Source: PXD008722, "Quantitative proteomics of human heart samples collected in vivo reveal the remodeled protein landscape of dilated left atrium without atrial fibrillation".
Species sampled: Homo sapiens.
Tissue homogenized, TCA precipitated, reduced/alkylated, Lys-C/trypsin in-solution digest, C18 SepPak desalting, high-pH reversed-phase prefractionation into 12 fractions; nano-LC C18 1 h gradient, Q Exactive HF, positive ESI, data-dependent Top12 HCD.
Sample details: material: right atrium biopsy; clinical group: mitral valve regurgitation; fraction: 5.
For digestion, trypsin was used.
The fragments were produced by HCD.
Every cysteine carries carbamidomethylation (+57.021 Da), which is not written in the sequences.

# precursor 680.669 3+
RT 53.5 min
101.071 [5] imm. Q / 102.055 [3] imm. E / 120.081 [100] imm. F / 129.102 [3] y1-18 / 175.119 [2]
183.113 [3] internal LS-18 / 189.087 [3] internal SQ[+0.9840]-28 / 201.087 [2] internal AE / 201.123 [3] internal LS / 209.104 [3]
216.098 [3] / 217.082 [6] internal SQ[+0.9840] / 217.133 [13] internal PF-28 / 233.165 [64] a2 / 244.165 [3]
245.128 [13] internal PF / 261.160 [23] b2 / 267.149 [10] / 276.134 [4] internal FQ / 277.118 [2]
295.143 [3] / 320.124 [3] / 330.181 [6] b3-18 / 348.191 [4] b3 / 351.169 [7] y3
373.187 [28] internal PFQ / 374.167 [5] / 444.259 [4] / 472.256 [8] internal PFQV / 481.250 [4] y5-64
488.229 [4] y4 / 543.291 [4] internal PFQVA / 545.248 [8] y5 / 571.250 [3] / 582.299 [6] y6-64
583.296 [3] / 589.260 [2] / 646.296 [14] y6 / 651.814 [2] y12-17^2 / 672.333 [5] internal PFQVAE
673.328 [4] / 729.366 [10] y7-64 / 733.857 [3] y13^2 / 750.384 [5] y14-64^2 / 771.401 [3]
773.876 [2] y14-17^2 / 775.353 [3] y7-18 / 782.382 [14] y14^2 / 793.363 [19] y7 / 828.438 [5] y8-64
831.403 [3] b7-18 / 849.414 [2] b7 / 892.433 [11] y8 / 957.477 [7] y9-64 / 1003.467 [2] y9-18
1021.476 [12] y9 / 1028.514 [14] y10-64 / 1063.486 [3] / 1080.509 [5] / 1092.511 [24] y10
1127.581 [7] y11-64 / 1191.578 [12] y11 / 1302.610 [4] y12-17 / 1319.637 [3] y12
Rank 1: FLSQ[+0.9840]PFQVAEVFTGHM[+15.9949]GK - 98%
Theoretical neutral mass: 2038.9822 Da; Explained intensity: 89%; Protein: ATP synthase F(1) complex subunit beta, mitochondrial (ATP5F1B, P06576); Location: 463-480; Organism: Homo sapiens; Precursor neutral mass: 2038.985 Da; Order taken from the database: F1-L2, M16-K18